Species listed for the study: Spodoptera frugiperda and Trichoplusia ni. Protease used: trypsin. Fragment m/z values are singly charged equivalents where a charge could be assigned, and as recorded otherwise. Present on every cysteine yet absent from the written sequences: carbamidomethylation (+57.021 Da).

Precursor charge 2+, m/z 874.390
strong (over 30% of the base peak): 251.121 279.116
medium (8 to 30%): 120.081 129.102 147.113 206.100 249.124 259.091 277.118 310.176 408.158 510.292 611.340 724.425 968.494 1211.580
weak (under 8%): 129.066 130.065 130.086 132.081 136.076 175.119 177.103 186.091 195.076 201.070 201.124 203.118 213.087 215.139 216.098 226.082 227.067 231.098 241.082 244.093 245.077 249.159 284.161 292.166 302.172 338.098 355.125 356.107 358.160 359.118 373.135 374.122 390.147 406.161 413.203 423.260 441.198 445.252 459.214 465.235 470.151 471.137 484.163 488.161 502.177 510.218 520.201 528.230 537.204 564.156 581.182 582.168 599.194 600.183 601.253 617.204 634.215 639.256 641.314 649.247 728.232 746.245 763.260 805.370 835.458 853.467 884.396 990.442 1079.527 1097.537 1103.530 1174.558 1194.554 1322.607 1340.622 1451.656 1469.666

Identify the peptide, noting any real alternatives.
MFEENEDEITSLYK
Match confidence: very high, 99%

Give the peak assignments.
147.11 (y1+), 310.18 (y2+), 423.26 (y3+), 510.29 (y4+), 611.34 (y5+), 724.43 (y6+), 853.47 (y7+), 968.49 (y8+), 1097.54 (y9+), 1211.58 (y10+), 1340.62 (y11+), 1469.67 (y12+), 279.12 (b2+), 408.16 (b3+), 537.20 (b4+), 129.10 (y1-H2O+), 130.09 (y1-NH3+), 292.17 (y2-H2O+), 835.46 (y7-H2O+), 1079.53 (y9-H2O+), 1194.55 (y10-NH3+), 1322.61 (y11-H2O+), 1451.66 (y12-H2O+), 390.15 (b3-H2O+), 634.22 (b5-NH3+), 763.26 (b6-NH3+), 251.12 (a2+), 201.12 (int. SL), 215.14 (int. IT), 216.10 (int. EN-CO), 226.08 (int. EN-H2O), 227.07 (int. ED-H2O), 231.10 (int. EE-CO), 241.08 (int. EE-H2O), 244.09 (int. EN), 245.08 (int. ED), 249.12 (int. FE-CO), 259.09 (int. EE), 277.12 (int. FE), 284.16 (int. ITS-H2O), 302.17 (int. ITS), 355.13 (int. EEN-H2O), 356.11 (int. EDE-H2O), 358.16 (int. DEI), 359.12 (int. NED), 373.14 (int. EEN), 374.12 (int. EDE), 406.16 (int. FEE), 465.24 (int. TSLY), 488.16 (int. ENED), 502.18 (int. EENE), 520.20 (int. FEEN), 120.08 (Imm-F), 136.08 (Imm-Y)

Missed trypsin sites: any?
No missed sites.

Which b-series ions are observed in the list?
b2, b3 and b4.

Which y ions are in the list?
y1, y2, y3, y4, y5, y6, y7, y8, y9, y10, y11 and y12.